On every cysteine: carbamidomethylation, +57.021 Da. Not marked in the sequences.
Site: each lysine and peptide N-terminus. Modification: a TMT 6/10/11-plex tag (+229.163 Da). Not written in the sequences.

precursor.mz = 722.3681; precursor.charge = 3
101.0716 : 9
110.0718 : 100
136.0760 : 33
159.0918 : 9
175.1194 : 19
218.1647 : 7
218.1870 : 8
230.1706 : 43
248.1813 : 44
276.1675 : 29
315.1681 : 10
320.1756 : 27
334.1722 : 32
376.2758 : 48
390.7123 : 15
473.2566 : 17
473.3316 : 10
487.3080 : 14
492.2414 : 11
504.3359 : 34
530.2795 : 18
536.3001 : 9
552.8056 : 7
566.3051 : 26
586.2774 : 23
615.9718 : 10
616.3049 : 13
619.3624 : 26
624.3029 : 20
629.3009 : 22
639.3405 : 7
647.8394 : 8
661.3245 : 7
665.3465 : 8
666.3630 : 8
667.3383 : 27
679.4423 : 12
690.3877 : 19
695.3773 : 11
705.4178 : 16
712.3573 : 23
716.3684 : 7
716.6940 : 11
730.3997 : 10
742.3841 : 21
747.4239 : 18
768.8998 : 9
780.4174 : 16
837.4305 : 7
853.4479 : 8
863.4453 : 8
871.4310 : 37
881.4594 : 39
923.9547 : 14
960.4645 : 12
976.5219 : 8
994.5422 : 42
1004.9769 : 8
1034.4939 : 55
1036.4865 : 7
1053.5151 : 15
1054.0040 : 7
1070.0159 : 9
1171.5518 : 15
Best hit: VSSYGGTLHYELHSETR, probability 0.99
Molecular formula: C92[13C]4H146N25[15N]O31
Precursor mass error: +3.4 ppm
Explained intensity: 50%
Backbone bonds with an ion: 11 of 16
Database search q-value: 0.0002
Protein: Laminin subunit alpha-5 (Lama5, F1MAN8)
Residues: 1705-1721
Neutral mass: 2164.082 Da
Order taken from the database: V1-Y4, S14-E15
Marked peaks: Imm-H at 110.0718, Imm-Y at 136.0760, y1 at 175.1194, tag ion at 230.1706, y2 at 276.1675, y4 at 492.2414, b9++ at 566.3051, y9++ at 586.2774, y5 at 629.3009, b10++ at 647.8394, b4 at 666.3630, b11++ at 712.3573, p-H2O+++ at 716.3684, p-NH3+++ at 716.6940, y6 at 742.3841, b12++ at 768.8998, b6 at 780.4174, b13++ at 837.4305, b7-H2O at 863.4453, y7 at 871.4310, b7 at 881.4594, b8 at 994.5422, y8 at 1034.4939, y9 at 1171.5518

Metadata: Material from Rattus norvegicus was analysed. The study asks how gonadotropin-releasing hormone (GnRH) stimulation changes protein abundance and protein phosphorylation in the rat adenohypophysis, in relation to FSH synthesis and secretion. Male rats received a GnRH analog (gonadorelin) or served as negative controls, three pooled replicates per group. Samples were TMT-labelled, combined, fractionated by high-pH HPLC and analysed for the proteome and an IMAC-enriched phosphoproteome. The proteins had been digested by trypsin. Mass spectrometer Q Exactive HF, fragmentation HCD.